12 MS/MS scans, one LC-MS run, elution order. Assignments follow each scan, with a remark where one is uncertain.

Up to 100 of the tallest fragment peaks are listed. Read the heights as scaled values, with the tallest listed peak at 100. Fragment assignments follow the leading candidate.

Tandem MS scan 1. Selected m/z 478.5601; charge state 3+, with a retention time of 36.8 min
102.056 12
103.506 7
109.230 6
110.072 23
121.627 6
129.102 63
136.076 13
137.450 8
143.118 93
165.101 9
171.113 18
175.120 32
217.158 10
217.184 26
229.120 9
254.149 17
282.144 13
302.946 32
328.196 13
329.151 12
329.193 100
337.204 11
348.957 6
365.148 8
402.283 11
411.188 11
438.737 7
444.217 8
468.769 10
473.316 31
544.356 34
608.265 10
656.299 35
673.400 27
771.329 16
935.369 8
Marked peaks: 329.193 = y(3), 143.118 = a(2), 656.299 = y(6), 175.120 = y(1), 171.113 = b(2), 771.329 = y(7), 136.076 = Y immonium, 165.101 = y(3) 2+, 444.217 = y(4), 365.148 = internal NSY
Proposed peptide: GLNSYKDPDN(deam)PGR 0.99
Mass error: +0.1 ppm
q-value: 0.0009

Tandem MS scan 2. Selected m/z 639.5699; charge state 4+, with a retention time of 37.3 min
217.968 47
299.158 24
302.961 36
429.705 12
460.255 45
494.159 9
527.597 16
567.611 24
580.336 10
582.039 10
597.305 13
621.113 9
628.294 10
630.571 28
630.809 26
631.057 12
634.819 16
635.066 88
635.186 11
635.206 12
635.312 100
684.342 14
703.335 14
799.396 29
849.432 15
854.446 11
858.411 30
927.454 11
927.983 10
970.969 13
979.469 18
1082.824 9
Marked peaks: 635.312 = precursor-NH3 4+ isotope, 635.066 = precursor-NH3 4+, 460.255 = y(4), 858.411 = y(8), 799.396 = b(13) 2+, 299.158 = y(5) 2+, 567.611 = y(15) 3+, 979.469 = b(17) 2+, 634.819 = precursor-H2O 4+, 684.342 = y(6), 597.305 = y(5), 970.969 = b(17)-NH3 2+, 429.705 = y(8) 2+, 854.446 = b(7), 927.454 = b(16)-NH3 2+
Proposed peptide: QKQRPSEERIC(cam)NAVSSSHGLDR at M+1 0.90
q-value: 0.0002

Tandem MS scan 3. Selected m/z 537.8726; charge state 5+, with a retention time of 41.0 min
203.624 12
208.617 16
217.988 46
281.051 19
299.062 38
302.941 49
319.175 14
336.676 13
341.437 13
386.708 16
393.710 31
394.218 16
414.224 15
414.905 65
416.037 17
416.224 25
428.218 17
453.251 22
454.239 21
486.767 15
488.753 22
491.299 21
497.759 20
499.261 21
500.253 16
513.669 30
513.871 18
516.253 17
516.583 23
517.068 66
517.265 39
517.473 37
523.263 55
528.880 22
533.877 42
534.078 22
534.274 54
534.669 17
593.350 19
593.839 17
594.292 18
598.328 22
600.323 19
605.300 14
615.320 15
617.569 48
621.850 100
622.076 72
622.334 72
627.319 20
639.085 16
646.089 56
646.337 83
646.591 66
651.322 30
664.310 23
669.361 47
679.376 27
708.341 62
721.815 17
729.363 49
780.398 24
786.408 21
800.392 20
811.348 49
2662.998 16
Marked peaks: 621.850 = y(12) 2+, 414.905 = y(12) 3+, 534.274 = precursor-NH3 5+, 729.363 = y(21) 3+, 669.361 = b(7), 679.376 = y(13) 2+, 416.224 = y(4), 780.398 = y(15) 2+, 664.310 = b(13) 2+, 598.328 = b(6), 453.251 = y(13) 3+, 534.078 = precursor-H2O 5+, 488.753 = b(10)-H2O 2+, 491.299 = y(9) 2+, 454.239 = b(9) 2+, 499.261 = b(5), 497.759 = b(10) 2+, 593.350 = y(11) 2+, 721.815 = b(14) 2+, 394.218 = b(4)-H2O, 208.617 = y(4) 2+, 319.175 = y(3)
Proposed peptide: RAPSSVAHTSMSDN(deam)GGFKRPLAPSGR at M+1 0.90

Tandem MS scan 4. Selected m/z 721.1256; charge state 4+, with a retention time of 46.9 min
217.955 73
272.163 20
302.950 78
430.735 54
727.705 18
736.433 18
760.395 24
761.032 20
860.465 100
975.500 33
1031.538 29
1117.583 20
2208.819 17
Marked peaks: 860.465 = y(8), 430.735 = y(8) 2+, 1031.538 = y(20) 2+, 272.163 = b(3), 1117.583 = y(11)
Proposed peptide: GLTTTGNSSLNSTSNTKVSAVPTNMAAKK at M+1 0.55 or anything else 0.45

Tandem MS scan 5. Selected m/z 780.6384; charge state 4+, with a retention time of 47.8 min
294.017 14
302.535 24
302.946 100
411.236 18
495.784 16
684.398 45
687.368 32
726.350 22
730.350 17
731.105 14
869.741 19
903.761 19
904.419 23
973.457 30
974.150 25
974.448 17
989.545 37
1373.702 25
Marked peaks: 684.398 = y(6), 989.545 = y(9), 687.368 = y(13) 2+, 973.457 = y(28) 3+, 1373.702 = y(13), 869.741 = y(25) 3+, 411.236 = y(7) 2+, 730.350 = y(28) 4+
Proposed peptide: AKPLTSTSESHSGTLSC(cam)PSAEPAHPLGELR at M+2 0.60 or anything else 0.40

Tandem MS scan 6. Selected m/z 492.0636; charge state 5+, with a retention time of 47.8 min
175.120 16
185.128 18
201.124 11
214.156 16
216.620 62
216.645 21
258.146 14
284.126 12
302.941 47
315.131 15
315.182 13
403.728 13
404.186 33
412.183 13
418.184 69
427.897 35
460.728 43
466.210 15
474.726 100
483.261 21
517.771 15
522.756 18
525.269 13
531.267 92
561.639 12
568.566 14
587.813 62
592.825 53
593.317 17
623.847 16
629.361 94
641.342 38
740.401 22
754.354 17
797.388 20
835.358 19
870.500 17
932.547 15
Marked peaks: 474.726 = b(9) 2+, 629.361 = y(5), 531.267 = b(10) 2+, 418.184 = b(8) 2+, 587.813 = b(11) 2+, 592.825 = y(10) 2+, 641.342 = y(11) 2+, 427.897 = y(11) 3+, 740.401 = y(6)-NH3, 835.358 = b(8), 522.756 = b(10)-NH3 2+, 870.500 = y(7), 315.131 = internal GEQ, 466.210 = b(9)-NH3 2+, 258.146 = y(2)-H2O, 525.269 = internal PGEQI, 315.182 = y(5) 2+, 412.183 = internal PGEQ, 284.126 = internal PGE
Proposed peptide: GNGHFQGHLLLPGEQIQPKQEK at M+1 0.90
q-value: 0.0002

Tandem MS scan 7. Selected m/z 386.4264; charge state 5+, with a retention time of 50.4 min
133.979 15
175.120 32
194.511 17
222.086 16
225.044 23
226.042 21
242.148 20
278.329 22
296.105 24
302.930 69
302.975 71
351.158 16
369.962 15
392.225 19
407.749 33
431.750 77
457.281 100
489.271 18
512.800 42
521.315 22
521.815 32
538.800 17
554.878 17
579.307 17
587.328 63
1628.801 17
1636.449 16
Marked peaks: 431.750 = y(7) 2+, 587.328 = y(10) 2+, 175.120 = y(1), 489.271 = y(8) 2+, 538.800 = y(9) 2+
Proposed peptide: VQKIWVPVDHRPSLPR at M+1 0.90
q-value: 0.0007

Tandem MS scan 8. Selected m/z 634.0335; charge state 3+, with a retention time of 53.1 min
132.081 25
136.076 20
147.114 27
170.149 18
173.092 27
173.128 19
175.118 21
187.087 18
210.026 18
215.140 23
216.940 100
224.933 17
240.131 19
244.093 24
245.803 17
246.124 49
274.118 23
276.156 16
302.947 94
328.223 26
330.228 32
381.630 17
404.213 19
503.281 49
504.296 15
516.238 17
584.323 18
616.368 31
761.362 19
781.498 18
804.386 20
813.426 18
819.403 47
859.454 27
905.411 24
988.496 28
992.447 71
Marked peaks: 503.281 = y(4), 616.368 = y(5), 988.496 = y(8), 147.114 = y(1), 859.454 = y(7), 173.128 = a(2), 404.213 = y(3), 276.156 = y(2)
Proposed peptide: LSKKVEILENEIVQEK at M+1 0.90
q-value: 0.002

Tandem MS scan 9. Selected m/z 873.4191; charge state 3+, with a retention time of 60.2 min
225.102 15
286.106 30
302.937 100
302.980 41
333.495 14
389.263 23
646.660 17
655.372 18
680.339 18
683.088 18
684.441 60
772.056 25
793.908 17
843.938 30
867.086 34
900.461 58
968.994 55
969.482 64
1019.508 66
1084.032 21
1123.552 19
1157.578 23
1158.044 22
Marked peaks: 1019.508 = y(17) 2+, 900.461 = y(15) 2+, 968.994 = y(16) 2+, 867.086 = precursor-H2O 3+, 286.106 = b(3)-H2O, 1157.578 = y(19) 2+, 1084.032 = y(18) 2+, 655.372 = y(5)-NH3, 793.908 = y(13) 2+
Proposed peptide: SSEFETHNVQMGLEEVQNINRR at M+1 0.90
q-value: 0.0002

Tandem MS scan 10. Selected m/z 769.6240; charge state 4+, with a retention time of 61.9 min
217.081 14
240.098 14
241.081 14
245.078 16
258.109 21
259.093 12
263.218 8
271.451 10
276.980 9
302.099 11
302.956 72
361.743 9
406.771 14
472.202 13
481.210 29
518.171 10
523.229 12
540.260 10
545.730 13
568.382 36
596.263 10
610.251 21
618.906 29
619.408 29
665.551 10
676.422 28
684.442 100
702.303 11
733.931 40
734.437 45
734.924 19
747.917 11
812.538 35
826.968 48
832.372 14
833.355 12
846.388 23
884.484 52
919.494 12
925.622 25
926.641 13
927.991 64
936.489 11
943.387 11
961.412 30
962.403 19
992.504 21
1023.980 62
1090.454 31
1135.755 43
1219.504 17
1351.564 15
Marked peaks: 684.442 = y(6), 927.991 = y(17) 2+, 884.484 = y(16) 2+, 826.968 = y(15) 2+, 734.437 = y(13) 2+ isotope, 1135.755 = y(10), 733.931 = y(13) 2+, 568.382 = y(10) 2+, 812.538 = y(7), 1090.454 = b(9), 961.412 = b(8), 619.408 = y(11) 2+ isotope, 618.906 = y(11) 2+, 481.210 = b(8) 2+, 676.422 = y(12) 2+, 925.622 = y(8), 846.388 = b(7), 992.504 = y(18) 2+, 610.251 = b(10) 2+, 1219.504 = b(10), 245.078 = internal DE, 217.081 = internal ES, 406.771 = y(7) 2+, 241.081 = internal EE-H2O, 472.202 = b(8)-H2O 2+, 545.730 = b(9) 2+, 259.093 = internal EE, 919.494 = y(17)-NH3 2+, 943.387 = b(8)-H2O, 302.099 = internal DDA
Proposed peptide: KSKDEEEDEESDDADDTPILKPVSLLR at M+2 0.99
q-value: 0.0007

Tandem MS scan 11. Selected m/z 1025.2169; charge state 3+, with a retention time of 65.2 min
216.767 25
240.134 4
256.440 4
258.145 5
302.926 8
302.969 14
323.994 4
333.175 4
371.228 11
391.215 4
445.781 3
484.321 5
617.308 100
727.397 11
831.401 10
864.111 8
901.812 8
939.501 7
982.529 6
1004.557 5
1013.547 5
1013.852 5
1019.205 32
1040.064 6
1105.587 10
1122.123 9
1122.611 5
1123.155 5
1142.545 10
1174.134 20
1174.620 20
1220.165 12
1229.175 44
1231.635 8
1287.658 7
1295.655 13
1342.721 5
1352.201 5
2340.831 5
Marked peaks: 617.308 = y(5), 1229.175 = b(21) 2+, 1019.205 = precursor-H2O 3+, 1174.134 = y(20) 2+, 1295.655 = y(22) 2+, 1220.165 = b(21)-H2O 2+, 371.228 = b(3), 727.397 = b(6), 1142.545 = y(10), 831.401 = y(7), 1105.587 = y(19) 2+, 1122.123 = b(19) 2+, 1231.635 = y(21) 2+, 901.812 = y(23) 3+, 939.501 = y(24) 3+, 1040.064 = y(18) 2+, 1004.557 = y(17) 2+, 484.321 = b(4), 258.145 = b(2), 1352.201 = y(23) 2+, 391.215 = y(3), 240.134 = b(2)-H2O
Proposed peptide: EKLIQDHMAKLQLNLRPVDVDPECLR 0.90
Mass error: +2.5 ppm
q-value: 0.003

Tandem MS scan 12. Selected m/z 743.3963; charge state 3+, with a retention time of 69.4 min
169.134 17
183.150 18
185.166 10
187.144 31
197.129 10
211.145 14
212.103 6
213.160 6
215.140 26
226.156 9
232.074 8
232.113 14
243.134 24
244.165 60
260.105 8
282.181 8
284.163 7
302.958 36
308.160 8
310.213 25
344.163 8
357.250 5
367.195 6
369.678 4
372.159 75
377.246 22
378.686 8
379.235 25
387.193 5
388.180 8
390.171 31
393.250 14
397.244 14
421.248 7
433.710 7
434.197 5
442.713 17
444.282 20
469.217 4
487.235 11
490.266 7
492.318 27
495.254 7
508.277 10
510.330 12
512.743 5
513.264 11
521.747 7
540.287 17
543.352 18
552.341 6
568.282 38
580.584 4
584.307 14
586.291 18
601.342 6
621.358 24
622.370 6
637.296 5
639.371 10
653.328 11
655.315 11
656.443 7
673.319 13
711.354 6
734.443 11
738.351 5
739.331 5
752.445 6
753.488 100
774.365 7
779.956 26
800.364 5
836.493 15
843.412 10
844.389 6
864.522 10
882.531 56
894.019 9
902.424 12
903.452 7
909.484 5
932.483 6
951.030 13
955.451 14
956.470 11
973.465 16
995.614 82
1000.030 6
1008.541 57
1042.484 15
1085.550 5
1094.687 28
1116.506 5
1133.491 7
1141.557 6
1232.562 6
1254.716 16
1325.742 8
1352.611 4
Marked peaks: 753.488 = y(7), 995.614 = y(9), 372.159 = b(3)-H2O, 244.165 = y(2), 882.531 = y(8), 568.282 = b(5)-H2O, 390.171 = b(3), 1094.687 = y(10), 215.140 = a(2), 310.213 = internal PIV, 243.134 = b(2), 377.246 = y(7) 2+, 444.282 = y(4), 183.150 = internal PI-CO, 543.352 = y(5), 586.291 = b(5), 169.134 = internal PV-CO, 973.465 = b(9), 1254.716 = y(11), 211.145 = internal PI, 397.244 = internal PIVS, 584.307 = internal PVSTQA, 955.451 = b(9)-H2O, 232.113 = internal C(cam)V-CO, 673.319 = b(6), 510.330 = internal PIVSI, 902.424 = b(8), 655.315 = b(6)-H2O, 513.264 = internal PVSTQ, 185.166 = internal VI-CO, 864.522 = y(8)-H2O, 197.129 = internal PV, 226.156 = y(2)-H2O, 388.180 = internal STQA, 344.163 = internal M(ox)PV, 1325.742 = y(12), 260.105 = internal C(cam)V, 232.074 = internal AC(cam), 284.163 = internal PVS, 1133.491 = b(10), 774.365 = b(7), 656.443 = y(6), 213.160 = internal VI, 1232.562 = b(11), 357.250 = y(3), 469.217 = b(4)-H2O
Proposed peptide: EIM(ox)PVSTQAC(cam)VIEPIVSIPK at M+1 0.99
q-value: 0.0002

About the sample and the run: Source species: Homo sapiens. Sample conditions: strain: HEK293; material: cells; extract: FLAG immunoprecipitation. enzyme=trypsin. Which instrument and fragmentation? Q Exactive HF and HCD.